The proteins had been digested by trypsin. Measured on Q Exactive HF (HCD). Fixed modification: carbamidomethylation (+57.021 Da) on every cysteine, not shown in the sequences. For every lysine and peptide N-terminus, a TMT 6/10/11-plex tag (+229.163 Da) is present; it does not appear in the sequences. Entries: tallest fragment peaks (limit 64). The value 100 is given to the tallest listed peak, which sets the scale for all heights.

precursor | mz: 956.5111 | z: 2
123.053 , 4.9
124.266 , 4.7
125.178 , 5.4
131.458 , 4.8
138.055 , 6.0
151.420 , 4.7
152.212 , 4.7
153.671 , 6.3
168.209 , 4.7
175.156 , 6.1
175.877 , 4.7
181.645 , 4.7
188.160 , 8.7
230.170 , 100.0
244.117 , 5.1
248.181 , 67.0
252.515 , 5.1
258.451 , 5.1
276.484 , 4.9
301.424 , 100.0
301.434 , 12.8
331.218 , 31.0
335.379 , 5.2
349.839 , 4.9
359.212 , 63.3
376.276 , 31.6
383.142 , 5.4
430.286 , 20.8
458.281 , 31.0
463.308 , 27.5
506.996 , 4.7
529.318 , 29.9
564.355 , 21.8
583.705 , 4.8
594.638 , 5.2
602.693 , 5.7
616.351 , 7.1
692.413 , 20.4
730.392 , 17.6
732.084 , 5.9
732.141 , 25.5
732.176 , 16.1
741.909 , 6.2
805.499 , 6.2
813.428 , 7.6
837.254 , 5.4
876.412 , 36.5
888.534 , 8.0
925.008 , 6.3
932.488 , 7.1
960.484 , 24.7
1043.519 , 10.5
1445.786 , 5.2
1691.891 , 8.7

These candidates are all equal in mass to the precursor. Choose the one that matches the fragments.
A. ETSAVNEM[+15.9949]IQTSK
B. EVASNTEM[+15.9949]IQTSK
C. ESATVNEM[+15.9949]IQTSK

Pick B, EVASNTEM[+15.9949]IQTSK.

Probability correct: 0.99
Ion assignments: 376.276 -> y1 +K, 463.308 -> y2 +S, 564.355 -> y3 +T, 692.413 -> y4 +Q, 805.499 -> y5 +I, 359.212 -> b1 +E, 458.281 -> b2 +V, 529.318 -> b3 +A, 616.351 -> b4 +S, 730.392 -> b5 +N, 960.484 -> b7 +TE, 888.534 -> y6-CH4SO, 813.428 -> b6-H2O, 1043.519 -> b8-CH4SO, 331.218 -> a1, 430.286 -> a2, 932.488 -> a7, 230.170 -> tag ion